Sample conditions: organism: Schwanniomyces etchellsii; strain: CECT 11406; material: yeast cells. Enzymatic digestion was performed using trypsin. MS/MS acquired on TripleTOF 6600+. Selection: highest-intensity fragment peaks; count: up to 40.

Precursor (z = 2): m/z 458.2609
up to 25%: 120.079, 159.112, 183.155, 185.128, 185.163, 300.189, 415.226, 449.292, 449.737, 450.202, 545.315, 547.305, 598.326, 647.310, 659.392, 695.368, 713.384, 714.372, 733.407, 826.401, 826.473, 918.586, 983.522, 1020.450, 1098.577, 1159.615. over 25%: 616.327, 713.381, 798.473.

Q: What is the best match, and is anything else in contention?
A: KGTTLDPIA - very high, 99%

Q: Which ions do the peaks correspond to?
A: y2-H2O 185.13, y3 300.19, y4 415.23, b6-H2O 598.33, b6 616.33, b7-H2O 695.37, b7 713.38, a8 798.47, b8 826.47

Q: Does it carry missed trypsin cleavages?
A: 1, namely after K1.

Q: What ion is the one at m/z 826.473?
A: What appears at m/z 826.473 is b8, namely the first 8 residues (KGTTLDPI), charge 1+.

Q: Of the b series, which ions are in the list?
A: b6, b7 and b8.

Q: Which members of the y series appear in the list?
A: y3 and y4.